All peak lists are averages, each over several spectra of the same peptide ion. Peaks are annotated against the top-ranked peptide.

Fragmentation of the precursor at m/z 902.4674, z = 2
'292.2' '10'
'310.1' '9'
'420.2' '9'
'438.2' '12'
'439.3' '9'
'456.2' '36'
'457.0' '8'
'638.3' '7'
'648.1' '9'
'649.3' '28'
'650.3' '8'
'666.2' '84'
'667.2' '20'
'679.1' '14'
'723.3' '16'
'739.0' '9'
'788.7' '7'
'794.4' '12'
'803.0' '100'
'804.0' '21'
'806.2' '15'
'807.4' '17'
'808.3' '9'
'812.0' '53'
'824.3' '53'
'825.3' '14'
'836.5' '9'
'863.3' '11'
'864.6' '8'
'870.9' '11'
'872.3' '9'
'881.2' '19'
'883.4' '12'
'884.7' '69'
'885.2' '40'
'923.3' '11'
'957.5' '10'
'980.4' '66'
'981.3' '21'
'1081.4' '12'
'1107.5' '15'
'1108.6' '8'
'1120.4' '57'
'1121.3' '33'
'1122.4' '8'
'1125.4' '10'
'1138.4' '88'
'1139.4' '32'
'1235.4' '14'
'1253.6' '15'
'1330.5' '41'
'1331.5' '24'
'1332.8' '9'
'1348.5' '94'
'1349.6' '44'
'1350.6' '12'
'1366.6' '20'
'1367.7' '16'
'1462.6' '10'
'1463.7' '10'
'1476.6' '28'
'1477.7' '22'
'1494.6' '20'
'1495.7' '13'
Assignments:
ion	m/z
y2 +QY	310.1
y5 +QLQ	679.1
y7 +PF	923.3
y8 +G	980.4
y9 +T	1081.4
y10 +G	1138.4
y12 +PI	1348.5
y13 +N	1462.6
b4	456.2
b6 +PI	666.2
b7 +G	723.3
b8 +T	824.3
b9 +G	881.2
b11 +PF	1125.4
b12 +Q	1253.6
b13 +L	1366.6
b14 +Q	1494.6
y3-H2O	420.2
b6-H2O	648.1
b6-NH3	649.3
b8-H2O	806.2
b8-NH3	807.4
b9-H2O	863.3
b11-H2O	1107.5
b12-H2O	1235.4
b14-H2O	1476.6
a6	638.3
y3 or b4-H2O	438.2
b6-NH3 iso1	650.3
b6 iso1	667.2
b8 iso1	825.3
y8 iso1	981.3
b11-H2O iso1	1108.6
y10 iso1	1139.4
y12 iso1	1349.6
b13 iso1	1367.7
y13 iso1	1463.7
b14-H2O iso1	1477.7
b14 iso1	1495.7
ID: LDLNPIGTGPFQLQQY
Reliability: 0.99
Lower-ranked matches: n/a
Mods: none
Elemental formula: C83H126N20O25
Monoisotopic mass: 1802.9203 Da
Bond coverage: 10 of 15
Protein: Dipeptide-binding protein (dppA, P23847)

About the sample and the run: Origin (species): Escherichia coli. Which fragmentation method? CID. The fragment scans are low resolution (about ±0.5 m/z).